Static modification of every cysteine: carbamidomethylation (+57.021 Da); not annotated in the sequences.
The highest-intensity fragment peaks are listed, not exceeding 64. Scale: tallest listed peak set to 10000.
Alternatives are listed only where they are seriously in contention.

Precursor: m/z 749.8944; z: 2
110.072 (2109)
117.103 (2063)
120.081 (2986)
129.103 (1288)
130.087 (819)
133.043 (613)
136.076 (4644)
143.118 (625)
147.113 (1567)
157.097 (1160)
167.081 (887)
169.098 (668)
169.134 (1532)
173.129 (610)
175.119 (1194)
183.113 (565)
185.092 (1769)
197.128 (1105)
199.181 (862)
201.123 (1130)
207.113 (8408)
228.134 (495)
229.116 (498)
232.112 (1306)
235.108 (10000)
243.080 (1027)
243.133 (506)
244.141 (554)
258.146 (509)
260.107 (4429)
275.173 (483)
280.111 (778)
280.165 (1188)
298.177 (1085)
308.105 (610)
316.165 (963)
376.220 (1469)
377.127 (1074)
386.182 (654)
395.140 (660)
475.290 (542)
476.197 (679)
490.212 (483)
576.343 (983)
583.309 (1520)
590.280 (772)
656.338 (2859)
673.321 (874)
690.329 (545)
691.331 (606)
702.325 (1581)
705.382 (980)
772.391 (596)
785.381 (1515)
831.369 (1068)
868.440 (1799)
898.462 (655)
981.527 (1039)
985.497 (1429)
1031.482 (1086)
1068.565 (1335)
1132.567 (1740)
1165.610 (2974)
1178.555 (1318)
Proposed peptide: AYVPSLYETVTQK [0.99]
Chemical formula: C69H107N15O22
Calculated mass: 1497.7715 Da
Error: +1.8 ppm
Explained intensity: 57%
Cleavages seen: 11 of 12
Protein match: Dolichyl-diphosphooligosaccharide--protein glycosyltransferase subunit 1 (ribo-1, Q9GZH4)
Residues: 141-153
Species: Caenorhabditis elegans
Measured neutral mass: 1497.774 Da
Cleavage: one end was not made by the enzyme
Residues the ladder does not order: A1-Y2
Peak assignments:
b2+	235.108
a2+	207.113
imm(Y)	136.076
y10+	1165.610
y7+	868.440
internal PS	185.092
y1+	147.113
internal VP-CO	169.134
y10++	583.309
y3+	376.220
y9+	1068.565
y1-H2O+	129.103
internal PSL-H2O	280.165
internal PS-CO	157.097
internal SL	201.123
internal VP	197.128
internal PSL	298.177
y8+	981.527
y5+	576.343
y6+	705.382
b3-H2O+	316.165
internal PS-H2O	167.081
y1-NH3+	130.087
internal PSLYE	590.280
internal SL-CO	173.129
internal PSLYET	691.331
internal SL-H2O	183.113
y4+	475.290
y2-NH3+	258.146
y2+	275.173

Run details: Species listed for the study: Caenorhabditis elegans and Homo sapiens. Protein digestion was performed with trypsin. Acquired on Q Exactive HF with HCD.